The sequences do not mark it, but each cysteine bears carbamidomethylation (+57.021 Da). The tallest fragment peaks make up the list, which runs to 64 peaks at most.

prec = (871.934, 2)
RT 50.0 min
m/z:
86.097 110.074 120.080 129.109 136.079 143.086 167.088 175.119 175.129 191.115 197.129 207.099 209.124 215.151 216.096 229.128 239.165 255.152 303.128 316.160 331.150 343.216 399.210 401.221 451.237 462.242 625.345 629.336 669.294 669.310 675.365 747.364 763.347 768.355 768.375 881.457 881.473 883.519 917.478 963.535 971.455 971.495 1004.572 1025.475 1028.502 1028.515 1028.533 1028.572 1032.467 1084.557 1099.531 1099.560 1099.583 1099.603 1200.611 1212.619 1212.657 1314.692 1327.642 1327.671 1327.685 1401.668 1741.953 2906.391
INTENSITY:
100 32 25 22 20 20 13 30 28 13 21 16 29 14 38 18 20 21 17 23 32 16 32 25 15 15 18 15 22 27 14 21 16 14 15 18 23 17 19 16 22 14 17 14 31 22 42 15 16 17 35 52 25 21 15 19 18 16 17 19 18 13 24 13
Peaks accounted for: {"86.097": "Imm-L/I", "120.080": "Imm-F", "175.119": "y1+", "216.096": "b2+", "303.128": "b3+", "669.310": "y5+", "768.375": "y6+", "881.457": "y7+", "1028.515": "y8+", "1099.560": "y9+", "1212.657": "y10+", "1327.671": "y11+"}
Ranked matches: {"SQSLDLAFLVAEMYR": 0.99}
Modified residues: none; Molecular formula: C78H123N19O24S; Calculated mass: 1741.8709 Da

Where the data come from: The sample under study is from Streptomyces globisporus. Mycelium sonicated in ammonium bicarbonate, TCA/acetone precipitation, DTT reduction, iodoacetamide alkylation, trypsin/LysC digestion; microflow C18 LC (90 min gradient) on a TripleTOF 5600, positive ESI, data-dependent acquisition. Sample details: material: mycelium; setting: rhizosphere isolate of wild medicinal plants; medium: ISP-4 broth; time: 3 days growth; extract: intracellular proteins, tryptic digest. Proteolysis: trypsin. MS used: TripleTOF 5600.